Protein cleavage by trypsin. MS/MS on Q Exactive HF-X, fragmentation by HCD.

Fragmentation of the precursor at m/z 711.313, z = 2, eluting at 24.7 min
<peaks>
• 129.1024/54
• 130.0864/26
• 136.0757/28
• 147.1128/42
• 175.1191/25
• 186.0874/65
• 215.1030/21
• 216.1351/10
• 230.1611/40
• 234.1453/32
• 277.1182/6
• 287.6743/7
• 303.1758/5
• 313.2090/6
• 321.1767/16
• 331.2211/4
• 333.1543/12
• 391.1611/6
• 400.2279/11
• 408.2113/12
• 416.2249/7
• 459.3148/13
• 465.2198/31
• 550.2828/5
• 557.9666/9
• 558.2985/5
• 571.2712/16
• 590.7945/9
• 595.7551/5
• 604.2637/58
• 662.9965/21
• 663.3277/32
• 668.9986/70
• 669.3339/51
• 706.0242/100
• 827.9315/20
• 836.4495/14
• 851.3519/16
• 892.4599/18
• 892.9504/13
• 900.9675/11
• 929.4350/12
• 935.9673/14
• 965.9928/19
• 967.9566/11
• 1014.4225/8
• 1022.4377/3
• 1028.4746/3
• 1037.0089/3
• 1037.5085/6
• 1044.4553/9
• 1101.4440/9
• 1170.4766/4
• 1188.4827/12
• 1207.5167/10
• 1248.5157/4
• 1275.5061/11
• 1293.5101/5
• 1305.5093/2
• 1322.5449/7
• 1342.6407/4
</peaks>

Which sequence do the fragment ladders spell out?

The neutral mass is 1420.611 Da for the 2+ precursor at m/z 711.313.

y ladder, read from the C-terminal end, beginning with water plus a proton (19.018):
y1 147.1128: +128.0950 = K
y2 234.1453: +87.0325 = S
y3 321.1767: +87.0314 = S
y4 408.2113: +87.0346 = S
y5 571.2712: +163.0599 = Y
y(n) 929.4350: +358.1638 = an unresolved gap
y(n) 1044.4553: +115.0203 = D
y(n) 1207.5167: +163.0614 = Y
y(n) 1322.5449: +115.0282 = D
Gap between the last y ion and the whole peptide (MH+): 99.07 = V

With a proton (1.007) as the starting point, the b ladder from the N-terminus reads:
b2 215.1030: +214.0957 = a gap, perhaps D + V
b(n) 851.3519: +636.2489 = an unresolved gap
b(n) 1014.4225: +163.0706 = Y
b(n) 1101.4440: +87.0215 = S
b(n) 1188.4827: +87.0387 = S
b(n) 1275.5061: +87.0234 = S
The last b ion falls 128.10 short of MH+ minus water, which corresponds to K

Sequence with mass gaps: VDYD[gap 358.1638]YSSSK.

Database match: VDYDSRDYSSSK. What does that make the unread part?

358.1638 Da is SRD, whose residues add up to 358.160.
The whole peptide comes to 1420.611 Da, against 1420.611 measured.

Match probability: 0.98
Peaks accounted for: 129.1024 [y1-H2O]; 130.0864 [y1-NH3]; 136.0757 [immonium Y]; 147.1128 [y1]; 215.1030 [b2]; 216.1351 [y2-H2O]; 234.1453 [y2]; 321.1767 [y3]; 408.2113 [y4]; 465.2198 [y8^2]; 571.2712 [y5]; 595.7551 [y10-NH3^2]; 604.2637 [y10^2]; 851.3519 [b7]; 929.4350 [y8]; 1014.4225 [b8]; 1044.4553 [y9]; 1101.4440 [b9]; 1170.4766 [b10-H2O]; 1188.4827 [b10]; 1207.5167 [y10]; 1275.5061 [b11]; 1305.5093 [y11-NH3]; 1322.5449 [y11]